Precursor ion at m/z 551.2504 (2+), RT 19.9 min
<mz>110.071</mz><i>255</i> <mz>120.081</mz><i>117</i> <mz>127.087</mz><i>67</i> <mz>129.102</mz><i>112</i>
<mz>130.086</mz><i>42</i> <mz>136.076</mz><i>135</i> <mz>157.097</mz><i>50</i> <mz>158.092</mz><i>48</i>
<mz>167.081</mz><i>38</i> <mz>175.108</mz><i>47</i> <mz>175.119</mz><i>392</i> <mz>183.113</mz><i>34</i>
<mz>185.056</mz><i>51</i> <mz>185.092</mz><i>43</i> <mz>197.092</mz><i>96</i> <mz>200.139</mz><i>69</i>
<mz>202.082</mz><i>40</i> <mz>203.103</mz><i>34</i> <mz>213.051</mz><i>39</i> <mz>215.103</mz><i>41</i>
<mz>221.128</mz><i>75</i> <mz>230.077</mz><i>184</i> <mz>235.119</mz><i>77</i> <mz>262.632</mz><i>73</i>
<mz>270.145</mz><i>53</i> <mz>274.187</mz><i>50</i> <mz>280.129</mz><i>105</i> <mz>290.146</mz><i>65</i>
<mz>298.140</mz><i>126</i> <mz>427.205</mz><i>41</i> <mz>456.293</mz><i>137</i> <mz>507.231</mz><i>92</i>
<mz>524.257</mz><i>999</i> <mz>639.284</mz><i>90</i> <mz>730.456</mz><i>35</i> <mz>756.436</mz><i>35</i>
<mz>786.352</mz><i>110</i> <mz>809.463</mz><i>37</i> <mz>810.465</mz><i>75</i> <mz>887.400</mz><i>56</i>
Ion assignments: 110.071 is immonium H; 120.081 is immonium F; 158.092 is y1-NH3; 175.108 is TT-CO internal; 175.119 is y1; 185.092 is TT-H2O internal; 197.092 is b2-H2O; 203.103 is TT internal; 215.103 is b2; 235.119 is PH internal; 262.632 is y4(2+); 290.146 is y2; 298.140 is b3-H2O; 427.205 is y3; 507.231 is y4-NH3; 524.257 is y4; 639.284 is y5; 786.352 is y6; 887.400 is y7
Top hit: (ac)-ATTFDPHDR - 0.99
Elemental formula: C47H68N14O17; Theoretical neutral mass: 1100.4887 Da; Error: -2.2 ppm; Matched intensity: 66%; Backbone bonds with an ion: 7 of 8; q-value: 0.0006; From protein: Adapter molecule Crk (O3P69_009618, A0AAW0SWB9); Position in protein: 2-10; Organism: Scylla paramamosain; Order taken from the database: A1-T2

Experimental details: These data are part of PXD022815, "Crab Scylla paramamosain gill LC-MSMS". Sampled organism(s): Scylla paramamosain. The sample was digested using trypsin. Mass spectrometer: Orbitrap Fusion Lumos. Fragmentation method: HCD.